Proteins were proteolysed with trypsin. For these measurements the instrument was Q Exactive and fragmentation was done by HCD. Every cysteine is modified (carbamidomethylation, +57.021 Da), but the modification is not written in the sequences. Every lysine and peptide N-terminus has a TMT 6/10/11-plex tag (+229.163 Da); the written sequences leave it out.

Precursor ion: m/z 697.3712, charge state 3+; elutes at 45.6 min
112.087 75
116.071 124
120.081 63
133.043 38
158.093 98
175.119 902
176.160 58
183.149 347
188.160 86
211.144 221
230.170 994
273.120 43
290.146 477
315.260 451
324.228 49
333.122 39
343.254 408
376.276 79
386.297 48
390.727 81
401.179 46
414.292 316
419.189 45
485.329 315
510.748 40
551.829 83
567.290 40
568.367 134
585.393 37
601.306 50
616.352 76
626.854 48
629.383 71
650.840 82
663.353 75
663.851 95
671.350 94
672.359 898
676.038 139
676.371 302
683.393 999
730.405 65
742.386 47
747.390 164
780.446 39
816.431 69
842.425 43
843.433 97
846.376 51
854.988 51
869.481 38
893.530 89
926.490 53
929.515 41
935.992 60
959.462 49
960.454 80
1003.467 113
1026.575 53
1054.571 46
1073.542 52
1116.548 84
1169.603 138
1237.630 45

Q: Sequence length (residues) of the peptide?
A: It contains 16 residues.

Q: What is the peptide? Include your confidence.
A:
#1 IAAM[Oxidation]DPIICTALREDR (99%)

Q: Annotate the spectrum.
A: 112.087 -> imm R-17; 133.043 -> imm C(cam); 158.093 -> y1-17; 175.119 -> y1; 183.149 -> int PI-28; 211.144 -> int PI; 230.170 -> tag ion; 273.120 -> y2-17; 290.146 -> y2; 315.260 -> a1; 324.228 -> int PII; 333.122 -> int CTA; 343.254 -> b1; 386.297 -> a2; 401.179 -> y3-18; 414.292 -> b2; 419.189 -> y3; 485.329 -> b3; 510.748 -> y8(2+); 567.290 -> y9(2+); 568.367 -> b4-64; 663.353 -> y11-18(2+); 663.851 -> y11-17(2+); 671.350 -> y5-17; 672.359 -> y11(2+); 676.038 -> precursor-64(3+); 676.371 -> precursor-64(3+)+i; 683.393 -> b5-64; 742.386 -> y6-17; 747.390 -> b5; 780.446 -> b6-64; 843.433 -> y7-17; 893.530 -> b7-64; 1003.467 -> y8-17; 1116.548 -> y9-17